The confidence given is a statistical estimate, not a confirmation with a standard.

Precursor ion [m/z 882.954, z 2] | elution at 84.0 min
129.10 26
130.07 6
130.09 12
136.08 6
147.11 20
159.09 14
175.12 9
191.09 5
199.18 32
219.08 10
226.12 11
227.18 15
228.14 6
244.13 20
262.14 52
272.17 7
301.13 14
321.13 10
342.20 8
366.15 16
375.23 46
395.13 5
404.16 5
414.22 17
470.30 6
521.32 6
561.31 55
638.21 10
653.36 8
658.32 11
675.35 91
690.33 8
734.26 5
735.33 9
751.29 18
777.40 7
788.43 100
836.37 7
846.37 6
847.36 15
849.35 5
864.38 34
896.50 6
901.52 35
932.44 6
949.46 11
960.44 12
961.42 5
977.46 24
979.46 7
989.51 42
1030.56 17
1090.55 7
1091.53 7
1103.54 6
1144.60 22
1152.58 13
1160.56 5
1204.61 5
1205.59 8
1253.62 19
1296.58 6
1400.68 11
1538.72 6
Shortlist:
1) ILDKC(+47.98)NEIINWLDK: very likely, 90%
Modified residues: trioxidation on C5 | Formula: C77H125N19O26S | Theoretical neutral mass: 1763.8764 Da | Matched intensity: 71% | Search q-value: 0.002 | From protein: Heat shock cognate 71 kDa protein (HSPA8, P11142) | Location: 570-583 | Protein's organism: Homo sapiens | Measured neutral mass: 1763.893 Da
Peak assignments:
129.10	y1-H2O
130.09	y1-NH3
147.11	y1
159.09	Imm-W
199.18	a2
227.18	b2
228.14	internal-IN
244.13	y2-H2O
262.14	y2
301.13	internal-NW
342.20	b3
375.23	y3
395.13	internal-DKC(+47.98)
414.22	internal-INW
470.30	b4
561.31	y4
658.32	y5-NH3
675.35	y5
735.33	b6
788.43	y6
846.37	b7-H2O
847.36	b7-NH3
864.38	b7
901.52	y7
949.46	a8
960.44	b8-NH3
977.46	b8
1030.56	y8
1090.55	b9
1144.60	y9
1538.72	y12

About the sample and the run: Biological source: Homo sapiens. The sample: strain: HEK293T; material: cells; genotype: overexpression of Flag-tagged human RIPK1; treatment: anti-Flag pull-down of Flag-RIPK1; extract: anti-Flag immunoprecipitate, in-gel tryptic digest. Cleavage enzyme: trypsin. Fragment spectra were generated by HCD and measured on Orbitrap Fusion.